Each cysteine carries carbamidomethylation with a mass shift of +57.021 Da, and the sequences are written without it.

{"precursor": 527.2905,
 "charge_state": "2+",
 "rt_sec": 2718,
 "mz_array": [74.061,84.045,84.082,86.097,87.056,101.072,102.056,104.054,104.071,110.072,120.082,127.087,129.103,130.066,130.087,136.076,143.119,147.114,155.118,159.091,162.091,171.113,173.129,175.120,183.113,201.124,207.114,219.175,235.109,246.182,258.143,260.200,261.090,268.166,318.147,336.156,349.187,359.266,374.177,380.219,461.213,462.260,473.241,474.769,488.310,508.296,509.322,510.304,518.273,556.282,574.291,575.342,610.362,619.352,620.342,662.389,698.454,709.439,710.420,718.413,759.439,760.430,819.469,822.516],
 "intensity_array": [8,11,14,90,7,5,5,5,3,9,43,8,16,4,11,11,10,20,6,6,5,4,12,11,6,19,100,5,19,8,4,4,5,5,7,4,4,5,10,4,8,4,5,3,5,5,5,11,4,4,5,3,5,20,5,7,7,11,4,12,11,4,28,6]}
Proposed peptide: SFTVMELVK 99%
Modifications: none
Molecular formula: C48H80N10O14S
Calculated mass: 1052.5576 Da
Precursor error: +8.4 ppm
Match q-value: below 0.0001
From protein: Endoribonuclease LACTB2 (LACTB2, Q53H82)
Location: 235-243
Assigned peaks: imm T = 74.06, imm E-H2O = 84.05, imm K-NH3 = 84.08, imm L/I = 86.10, imm E = 102.06, imm M = 104.05, imm F = 120.08, y1-H2O = 129.10, y1-NH3 = 130.09, y1 = 147.11, internal-TV-CO = 173.13, internal-TV-H2O = 183.11, internal-TV = 201.12, a2 = 207.11, b2 = 235.11, y2 = 246.18, internal-ME = 261.09, b3-H2O = 318.15, b3 = 336.16, y3 = 359.27, internal-MEL = 374.18, y8-H2O++ = 474.77, y4 = 488.31, y5 = 619.35, y6 = 718.41, y7 = 819.47

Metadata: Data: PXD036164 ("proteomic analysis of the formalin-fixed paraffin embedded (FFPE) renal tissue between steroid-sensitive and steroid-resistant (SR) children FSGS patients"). This sample is of Homo sapiens origin. Digestion was done with trypsin. Which instrument and fragmentation? Q Exactive HF and HCD.